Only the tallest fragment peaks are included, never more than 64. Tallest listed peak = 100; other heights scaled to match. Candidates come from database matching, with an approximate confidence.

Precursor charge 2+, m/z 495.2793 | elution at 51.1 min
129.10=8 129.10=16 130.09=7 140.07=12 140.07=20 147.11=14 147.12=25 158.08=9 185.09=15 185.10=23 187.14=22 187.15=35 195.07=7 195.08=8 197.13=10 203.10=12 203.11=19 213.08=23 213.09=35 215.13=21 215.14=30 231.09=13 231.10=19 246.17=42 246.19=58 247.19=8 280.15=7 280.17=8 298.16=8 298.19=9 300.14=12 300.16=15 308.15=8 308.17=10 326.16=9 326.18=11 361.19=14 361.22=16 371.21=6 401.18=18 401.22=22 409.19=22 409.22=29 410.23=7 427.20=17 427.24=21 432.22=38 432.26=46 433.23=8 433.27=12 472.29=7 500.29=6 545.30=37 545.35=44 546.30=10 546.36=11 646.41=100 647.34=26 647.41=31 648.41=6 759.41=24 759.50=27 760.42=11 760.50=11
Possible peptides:
1) ETITLADVK (99%)
Molecular formula: C43H76N10O16; Calculated monoisotopic mass: 988.5441 Da; Explained intensity: 40%; Bonds covered: 7 of 8
Explained peaks: 129.10: y1-H2O, 147.12: y1, 203.11: a2, 213.09: b2-H2O, 231.10: b2, 246.19: y2, 326.18: b3-H2O, 361.22: y3, 371.21: y7-H2O 2+, 427.24: b4-H2O, 432.26: y4, 433.23: y4 M+1, 545.35: y5, 546.30: y5 M+1, 646.41: y6, 647.34: y6 M+1, 759.50: y7, 760.42: y7 M+1

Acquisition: The peptides result from digestion with trypsin. Data acquired on Orbitrap Fusion Lumos. The fragment scans are low resolution (about ±0.5 m/z).